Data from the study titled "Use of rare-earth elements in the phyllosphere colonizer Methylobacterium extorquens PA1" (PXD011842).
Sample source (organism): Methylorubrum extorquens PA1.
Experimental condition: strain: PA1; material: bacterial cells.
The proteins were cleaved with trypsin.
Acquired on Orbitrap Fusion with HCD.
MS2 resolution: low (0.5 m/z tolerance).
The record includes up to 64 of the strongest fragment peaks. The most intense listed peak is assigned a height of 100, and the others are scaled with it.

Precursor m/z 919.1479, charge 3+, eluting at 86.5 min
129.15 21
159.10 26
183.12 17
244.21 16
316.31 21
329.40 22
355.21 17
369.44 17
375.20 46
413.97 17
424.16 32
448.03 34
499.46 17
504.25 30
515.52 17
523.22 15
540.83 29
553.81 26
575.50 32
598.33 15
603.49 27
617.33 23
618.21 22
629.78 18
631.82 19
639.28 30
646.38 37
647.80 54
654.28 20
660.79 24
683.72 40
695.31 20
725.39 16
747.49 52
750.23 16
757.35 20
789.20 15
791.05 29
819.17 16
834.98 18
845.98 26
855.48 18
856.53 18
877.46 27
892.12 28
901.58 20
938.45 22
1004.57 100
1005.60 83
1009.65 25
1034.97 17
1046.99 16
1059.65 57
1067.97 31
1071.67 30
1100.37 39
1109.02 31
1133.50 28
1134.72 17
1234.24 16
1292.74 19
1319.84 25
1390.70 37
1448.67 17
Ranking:
1. AKVTVAADPTLGVAAAWEGAETAAETVR - 0.90
Elemental formula: C120H195N33O41; Theoretical neutral mass: 2754.4188 Da; Mass error: +1.1 ppm; Matched intensity: 32%; Backbone bonds with an ion: 12 of 27; Source protein: Glycine cleavage T protein (Aminomethyl transferase) (TK0001_1129, A0A2N9AK32); Protein positions: 87-114; Measured neutral mass: 2754.422 Da; Order not shown by the fragments: A1-V5, A6-T10, L11-A14, G19-E21, T26-R28
Annotation:
375.20  y3
504.25  y4
575.50  y5
646.38  y6
747.49  y7
1004.57  y10
1133.50  y11
1319.84  y12
1390.70  y13
901.58  y18++
499.46  b5
647.80  b14++
683.72  b15++
183.12  b2-NH3
159.10  W immonium